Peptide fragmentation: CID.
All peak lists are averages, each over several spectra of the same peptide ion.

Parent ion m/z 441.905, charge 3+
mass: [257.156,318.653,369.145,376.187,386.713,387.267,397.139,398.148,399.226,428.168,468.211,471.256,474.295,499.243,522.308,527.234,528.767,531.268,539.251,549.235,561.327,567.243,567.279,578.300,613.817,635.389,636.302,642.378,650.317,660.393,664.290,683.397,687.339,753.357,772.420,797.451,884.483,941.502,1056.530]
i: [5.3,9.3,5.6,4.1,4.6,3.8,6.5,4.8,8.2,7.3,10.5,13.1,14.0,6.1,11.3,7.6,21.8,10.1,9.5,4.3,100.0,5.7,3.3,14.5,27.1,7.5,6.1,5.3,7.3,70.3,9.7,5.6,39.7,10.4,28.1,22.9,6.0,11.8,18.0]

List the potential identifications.
PAVDGSHVSSIVR
Confidence: 99%

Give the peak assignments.
y3	387.267
y4	474.295
y5	561.327
y6	660.393
y7	797.451
y7^2	399.226
y8	884.483
y9	941.502
y9^2	471.256
y10	1056.530
y10^2	528.767
y11^2	578.300
y12^2	613.817
b6	527.234
b7	664.290
y2-NH3	257.156
y6-H2O	642.378
a6	499.243
a7	636.302
DGSH internal	397.139

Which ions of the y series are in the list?
y3, y4, y5, y6, y7, y8, y9, y10, y11 and y12.

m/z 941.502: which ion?
m/z 941.502 is identified as y9, representing the last 9 residues (GSHVSSIVR), charge 1+.

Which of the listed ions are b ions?
b6 and b7.